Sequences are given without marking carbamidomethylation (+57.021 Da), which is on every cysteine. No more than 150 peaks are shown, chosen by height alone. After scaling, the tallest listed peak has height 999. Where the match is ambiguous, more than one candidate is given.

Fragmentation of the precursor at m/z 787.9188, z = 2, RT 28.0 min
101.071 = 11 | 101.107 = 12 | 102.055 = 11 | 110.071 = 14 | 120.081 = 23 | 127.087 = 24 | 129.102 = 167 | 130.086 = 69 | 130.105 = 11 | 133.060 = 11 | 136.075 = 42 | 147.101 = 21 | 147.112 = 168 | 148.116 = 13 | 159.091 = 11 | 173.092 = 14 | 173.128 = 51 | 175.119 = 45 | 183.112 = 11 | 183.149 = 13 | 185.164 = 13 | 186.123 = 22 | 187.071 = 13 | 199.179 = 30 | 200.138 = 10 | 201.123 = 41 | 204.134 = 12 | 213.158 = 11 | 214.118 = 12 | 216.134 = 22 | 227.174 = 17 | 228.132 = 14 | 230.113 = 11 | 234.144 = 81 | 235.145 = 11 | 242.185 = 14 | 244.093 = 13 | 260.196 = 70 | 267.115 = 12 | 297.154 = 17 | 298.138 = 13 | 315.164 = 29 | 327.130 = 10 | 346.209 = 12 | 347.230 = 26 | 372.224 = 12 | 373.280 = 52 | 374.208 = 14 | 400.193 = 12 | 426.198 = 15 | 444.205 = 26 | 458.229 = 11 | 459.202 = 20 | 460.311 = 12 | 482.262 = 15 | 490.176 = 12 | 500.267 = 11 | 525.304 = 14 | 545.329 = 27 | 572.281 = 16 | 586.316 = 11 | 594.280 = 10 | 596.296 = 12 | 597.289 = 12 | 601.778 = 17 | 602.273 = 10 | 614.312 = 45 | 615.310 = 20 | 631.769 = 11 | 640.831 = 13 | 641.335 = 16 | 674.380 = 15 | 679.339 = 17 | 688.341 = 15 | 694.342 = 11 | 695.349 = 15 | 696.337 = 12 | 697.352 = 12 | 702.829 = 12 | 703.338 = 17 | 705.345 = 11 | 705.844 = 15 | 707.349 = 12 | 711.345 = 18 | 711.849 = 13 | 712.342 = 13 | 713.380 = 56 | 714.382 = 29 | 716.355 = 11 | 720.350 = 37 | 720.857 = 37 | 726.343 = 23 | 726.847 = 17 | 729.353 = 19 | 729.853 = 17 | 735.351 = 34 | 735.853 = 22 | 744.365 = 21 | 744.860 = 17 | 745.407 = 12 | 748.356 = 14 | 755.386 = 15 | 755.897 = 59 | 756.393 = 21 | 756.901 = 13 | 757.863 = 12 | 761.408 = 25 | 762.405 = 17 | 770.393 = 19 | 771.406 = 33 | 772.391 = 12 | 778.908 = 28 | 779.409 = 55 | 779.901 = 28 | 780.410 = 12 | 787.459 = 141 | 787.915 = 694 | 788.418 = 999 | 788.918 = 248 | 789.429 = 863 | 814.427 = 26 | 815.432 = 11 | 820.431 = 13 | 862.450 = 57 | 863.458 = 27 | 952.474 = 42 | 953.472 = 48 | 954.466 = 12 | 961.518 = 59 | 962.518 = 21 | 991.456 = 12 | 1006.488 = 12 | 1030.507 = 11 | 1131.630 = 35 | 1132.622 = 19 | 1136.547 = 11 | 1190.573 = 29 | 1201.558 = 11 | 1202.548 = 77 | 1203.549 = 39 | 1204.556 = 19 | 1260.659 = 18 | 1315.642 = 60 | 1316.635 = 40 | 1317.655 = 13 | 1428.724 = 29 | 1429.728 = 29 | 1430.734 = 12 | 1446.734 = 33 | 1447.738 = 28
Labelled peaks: y1 at 147.11, y2 at 260.20, y3 at 373.28, y5 at 545.33, y6 at 674.38, y7 at 761.41, y8 at 862.45, y9 at 961.52, y11 at 1131.63, y12 at 1260.66, y13^2+ at 695.35, y14 at 1446.73, b2 at 186.12, b3 at 315.16, b4 at 444.21, b6 at 614.31, b7 at 713.38, b8 at 814.43, b10 at 1030.51, b12 at 1202.55, b12^2+ at 601.78, b13 at 1315.64, b14 at 1428.72, y1-18 at 129.10, y1-17 at 130.09, y2-18 at 242.19, y7-17 at 744.37, y14-17 at 1429.73, b3-18 at 297.15, b3-17 at 298.14, b4-18 at 426.20, b6-18 at 596.30, b6-17 at 597.29, b14-18^2+ at 705.84, a1 at 101.11, a6 at 586.32, p-18^2+ at 778.91, p-17^2+ at 779.41, p^2+ at 787.92, VT-28 internal at 173.13, VT-18 internal at 183.11, LV-28 internal at 185.16, GE internal at 187.07, LI-28 internal at 199.18, VT internal at 201.12, LV internal at 213.16, LI internal at 227.17, imm(E) at 102.06, y1-18 isotope at 130.11, y1 isotope at 148.12, b6 isotope at 615.31, b7 isotope at 714.38, y7 isotope at 762.41, p^2+ isotope at 788.42, p^2+ 2nd isotope at 788.92, b8 isotope at 815.43, y8 isotope at 863.46, y9 isotope at 962.52, b12 isotope at 1203.55, b12 2nd isotope at 1204.56, b13 isotope at 1316.64, y14-17 isotope at 1430.73, y14 isotope at 1447.74
Putative IDs:
1. KGEEGLVTSEGDLIK [confident, 99%]
Modified residues: none
Elemental formula: C67H115N17O26
Matched intensity: 60%
Bonds covered: 12 of 14

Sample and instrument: Origin (species): Arabidopsis thaliana. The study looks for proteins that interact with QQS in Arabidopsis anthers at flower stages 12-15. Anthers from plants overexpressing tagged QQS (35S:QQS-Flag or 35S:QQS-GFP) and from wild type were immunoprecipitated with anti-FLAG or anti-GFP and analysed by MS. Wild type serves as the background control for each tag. Sample details: material: anthers; time: flower stage 12-15; genotype: QQS overexpression (35S:QQS-GFP); extract: anti-GFP immunoprecipitation. The protease here was trypsin. Setup: LTQ, HCD.